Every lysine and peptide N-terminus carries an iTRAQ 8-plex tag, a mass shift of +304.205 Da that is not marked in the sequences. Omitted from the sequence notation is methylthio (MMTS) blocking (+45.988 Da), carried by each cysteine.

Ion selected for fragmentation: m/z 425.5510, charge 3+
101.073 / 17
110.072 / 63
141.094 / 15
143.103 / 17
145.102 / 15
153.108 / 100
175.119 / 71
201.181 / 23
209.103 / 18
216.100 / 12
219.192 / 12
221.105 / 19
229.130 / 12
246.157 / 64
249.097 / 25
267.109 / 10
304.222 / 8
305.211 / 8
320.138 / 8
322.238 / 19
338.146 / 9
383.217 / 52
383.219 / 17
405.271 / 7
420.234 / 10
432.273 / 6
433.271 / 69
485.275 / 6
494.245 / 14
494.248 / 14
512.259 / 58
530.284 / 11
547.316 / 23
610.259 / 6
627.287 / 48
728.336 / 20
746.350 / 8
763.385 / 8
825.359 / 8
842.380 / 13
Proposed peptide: QNTDEHAR
Confidence: firm, 99%
Lower-ranked matches: nothing close
Elemental formula: C44[13C]7H83N18[15N]O19 | Monoisotopic mass: 1273.6318 Da | Cleavages seen: 7 of 7 | Protein: Dolichyl-diphosphooligosaccharide--protein glycosyltransferase subunit STT3B (STT3B, Q8TCJ2) | Location: 593-600 | Organism: Homo sapiens | Neutral mass: 1273.631 Da | Stretches of unproven order: none
Peak labels:
101.073 / 17 imm. Q
110.072 / 63 imm. H
141.094 / 15 ?
143.103 / 17 ?
145.102 / 15 ?
153.108 / 100 ?
175.119 / 71 y1
201.181 / 23 ?
209.103 / 18 internal HA
216.100 / 12 internal NT
219.192 / 12 ?
221.105 / 19 ?
229.130 / 12 y2-NH3
246.157 / 64 y2
249.097 / 25 internal EH-H2O
267.109 / 10 internal EH
304.222 / 8 ?
305.211 / 8 ?
320.138 / 8 internal EHA-H2O
322.238 / 19 ?
338.146 / 9 internal EHA
383.217 / 52 y3
383.219 / 17 ?
405.271 / 7 ?
420.234 / 10 ?
432.273 / 6 ?
433.271 / 69 b1
485.275 / 6 ?
494.245 / 14 ?
494.248 / 14 y4-H2O
512.259 / 58 y4
530.284 / 11 b2-NH3
547.316 / 23 b2
610.259 / 6 y5-NH3
627.287 / 48 y5
728.336 / 20 y6
746.350 / 8 ?
763.385 / 8 b4
825.359 / 8 y7-NH3
842.380 / 13 y7

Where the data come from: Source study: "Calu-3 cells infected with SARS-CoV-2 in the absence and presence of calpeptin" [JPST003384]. Species: Homo sapiens. Conditions of this sample: strain: Calu-3; material: cells. Enzyme used for proteolysis: trypsin. Acquisition was done on TripleTOF 5600.